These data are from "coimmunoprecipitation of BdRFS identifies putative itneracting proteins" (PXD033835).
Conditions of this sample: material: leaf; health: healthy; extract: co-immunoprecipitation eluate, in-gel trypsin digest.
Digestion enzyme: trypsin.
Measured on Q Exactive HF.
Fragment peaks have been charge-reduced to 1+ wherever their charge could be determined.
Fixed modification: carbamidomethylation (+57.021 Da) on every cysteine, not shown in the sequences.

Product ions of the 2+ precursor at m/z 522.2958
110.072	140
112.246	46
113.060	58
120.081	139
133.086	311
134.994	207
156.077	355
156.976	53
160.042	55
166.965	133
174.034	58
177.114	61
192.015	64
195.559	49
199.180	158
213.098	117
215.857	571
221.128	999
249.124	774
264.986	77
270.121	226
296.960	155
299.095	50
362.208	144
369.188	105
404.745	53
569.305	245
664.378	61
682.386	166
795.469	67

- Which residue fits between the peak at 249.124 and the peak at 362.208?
  Between the peaks lies a gap of 113.084, matching leucine or isoleucine (L/I), for which the residue mass is 113.084.

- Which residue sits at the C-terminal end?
  Histidine (H)

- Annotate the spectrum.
  156.08 → y1 +H
213.10 → y2 +G
270.12 → y3 +G
369.19 → y4 +V
569.31 → y6 +SL
682.39 → y7 +L
795.47 → y8 +L
249.12 → b2 +TF
362.21 → b3 +L
664.38 → y7-H2O
221.13 → a2
110.07 → H immonium
120.08 → F immonium

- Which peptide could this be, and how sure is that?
  TFLLSLVGGH
Confidence: confident, 99%

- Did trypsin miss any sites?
  Count: 0.

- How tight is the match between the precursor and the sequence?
  Expected m/z 522.2978; deviation -3.9 ppm.